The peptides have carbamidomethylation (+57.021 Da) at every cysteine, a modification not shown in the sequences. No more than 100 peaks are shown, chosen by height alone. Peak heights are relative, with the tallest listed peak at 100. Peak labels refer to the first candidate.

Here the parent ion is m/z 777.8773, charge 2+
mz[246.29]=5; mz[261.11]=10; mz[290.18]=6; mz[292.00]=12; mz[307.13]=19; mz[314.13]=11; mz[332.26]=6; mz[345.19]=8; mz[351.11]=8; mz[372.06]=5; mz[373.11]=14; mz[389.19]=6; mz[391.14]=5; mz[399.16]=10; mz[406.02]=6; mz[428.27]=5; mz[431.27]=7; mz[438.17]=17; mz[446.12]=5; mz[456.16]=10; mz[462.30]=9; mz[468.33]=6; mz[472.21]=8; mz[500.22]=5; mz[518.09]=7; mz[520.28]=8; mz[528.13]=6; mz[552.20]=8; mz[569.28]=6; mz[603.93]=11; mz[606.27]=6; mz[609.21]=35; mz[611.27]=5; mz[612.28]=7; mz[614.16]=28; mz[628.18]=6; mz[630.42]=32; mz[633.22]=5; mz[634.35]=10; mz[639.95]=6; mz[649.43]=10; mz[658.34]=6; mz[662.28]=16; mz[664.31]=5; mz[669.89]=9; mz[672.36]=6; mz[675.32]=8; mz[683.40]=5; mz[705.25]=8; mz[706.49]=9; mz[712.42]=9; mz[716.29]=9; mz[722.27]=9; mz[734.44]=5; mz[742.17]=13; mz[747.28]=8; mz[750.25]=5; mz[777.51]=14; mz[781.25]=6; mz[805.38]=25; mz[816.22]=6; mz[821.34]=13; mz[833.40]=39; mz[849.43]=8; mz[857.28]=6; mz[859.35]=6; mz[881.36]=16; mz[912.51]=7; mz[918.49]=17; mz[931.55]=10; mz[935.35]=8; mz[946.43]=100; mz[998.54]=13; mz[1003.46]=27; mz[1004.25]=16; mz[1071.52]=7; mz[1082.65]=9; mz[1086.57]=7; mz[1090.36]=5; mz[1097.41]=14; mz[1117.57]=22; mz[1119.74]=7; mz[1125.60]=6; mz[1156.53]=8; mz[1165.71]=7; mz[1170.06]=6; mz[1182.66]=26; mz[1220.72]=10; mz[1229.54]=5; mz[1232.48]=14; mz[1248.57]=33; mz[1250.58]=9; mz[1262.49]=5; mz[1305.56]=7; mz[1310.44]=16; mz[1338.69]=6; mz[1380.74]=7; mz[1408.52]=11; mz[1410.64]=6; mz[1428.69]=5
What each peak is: 307.13 y2 +CK, 438.17 y3 +M, 552.20 y4 +N, 609.21 y5 +G, 722.27 y6 +L, 821.34 y7 +V, 1182.66 y10 +PYT, 1338.69 y11 +R, 669.89 y11++, 373.11 b3 +SER, 633.22 b5 +PY, 833.40 b7 +TV, 946.43 b8 +L, 1003.46 b9 +G, 1117.57 b10 +N, 1248.57 b11 +M, 1408.52 b12 +C, 290.18 y2-NH3, 716.29 b6-H2O, 345.19 a3, 805.38 a7, 918.49 a8
Peptide call: SERPYTVLGNMCK - 99%
Error: +4.5 ppm
Bonds covered: 10 of 12

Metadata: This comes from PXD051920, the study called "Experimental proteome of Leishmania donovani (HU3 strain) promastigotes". The material is from Leishmania donovani. Sample conditions: strain: HU3; material: promastigote cells; time: mid-logarithmic growth phase; medium: RPMI with 10% fetal bovine serum and hemin. The protease here was trypsin. Run on LTQ Orbitrap Velos. Fragment tolerance: 0.5 m/z.